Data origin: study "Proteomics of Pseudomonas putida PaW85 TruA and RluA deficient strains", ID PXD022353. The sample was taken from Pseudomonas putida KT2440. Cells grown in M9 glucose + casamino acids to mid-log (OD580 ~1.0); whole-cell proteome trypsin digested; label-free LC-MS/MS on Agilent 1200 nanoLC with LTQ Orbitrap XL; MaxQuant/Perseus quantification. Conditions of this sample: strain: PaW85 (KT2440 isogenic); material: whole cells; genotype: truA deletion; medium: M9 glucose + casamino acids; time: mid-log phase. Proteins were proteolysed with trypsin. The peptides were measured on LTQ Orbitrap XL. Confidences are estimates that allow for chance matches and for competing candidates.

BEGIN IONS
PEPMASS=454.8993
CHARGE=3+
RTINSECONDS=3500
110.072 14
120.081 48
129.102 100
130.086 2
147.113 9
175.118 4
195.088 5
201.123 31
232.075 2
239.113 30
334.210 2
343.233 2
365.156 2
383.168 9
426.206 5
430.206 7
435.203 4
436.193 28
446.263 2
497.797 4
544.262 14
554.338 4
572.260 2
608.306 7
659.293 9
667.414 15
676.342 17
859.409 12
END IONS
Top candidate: FKDISLSHC[+57.0215]QK
Posterior probability: 99%
Modifications: carbamidomethylation on C9; Bond coverage: 7 of 10; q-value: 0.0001; Species: Pseudomonas putida
Annotated peaks: 110.072 Imm-H; 120.081 Imm-F; 129.102 y1-18; 130.086 y1-17; 147.113 y1; 430.206 y7^2; 435.203 y3; 544.262 y9^2; 572.260 y4; 608.306 y10^2; 659.293 y5; 859.409 y7